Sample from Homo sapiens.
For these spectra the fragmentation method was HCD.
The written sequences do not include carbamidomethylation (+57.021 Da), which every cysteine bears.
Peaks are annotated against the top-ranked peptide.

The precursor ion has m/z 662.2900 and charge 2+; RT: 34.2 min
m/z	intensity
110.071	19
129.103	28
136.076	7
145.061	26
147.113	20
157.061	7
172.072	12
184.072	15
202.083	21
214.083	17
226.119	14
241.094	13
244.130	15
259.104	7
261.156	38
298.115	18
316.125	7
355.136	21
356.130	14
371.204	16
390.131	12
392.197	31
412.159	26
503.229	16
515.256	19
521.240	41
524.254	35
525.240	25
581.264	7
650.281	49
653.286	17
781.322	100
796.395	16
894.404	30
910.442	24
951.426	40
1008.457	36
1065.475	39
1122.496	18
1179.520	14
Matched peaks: 147.113: y1 +K, 261.156: y2 +N, 392.197: y3 +M, 521.240: y4 +E, 650.281: y5 +E, 781.322: y6 +M, 894.404: y7 +L, 951.426: y8 +G, 1008.457: y9 +G, 1065.475: y10 +G, 1122.496: y11 +G, 1179.520: y12 +G, 145.061: b2 +SG, 202.083: b3 +G, 259.104: b4 +G, 316.125: b5 +G, 129.103: y1-H2O, 244.130: y2-NH3, 503.229: y4-H2O, 184.072: b3-H2O, 241.094: b4-H2O, 298.115: b5-H2O, 355.136: b6-H2O, 412.159: b7-H2O, 525.240: b8-H2O, 653.286: precursor-H2O++, 172.072: internal GGG, 390.131: internal MEE
Possible sequences:
1) SGGGGGGLMEEMNK, confident
Chemical formula: C51H86N16O21S2
Calculated mass: 1322.5595 Da
Error: +4.5 ppm
Matched intensity: 79%
Bonds covered: 12 of 13
Protein's organism: Homo sapiens
Precursor neutral mass: 1322.565 Da
Order taken from the database: S1-G2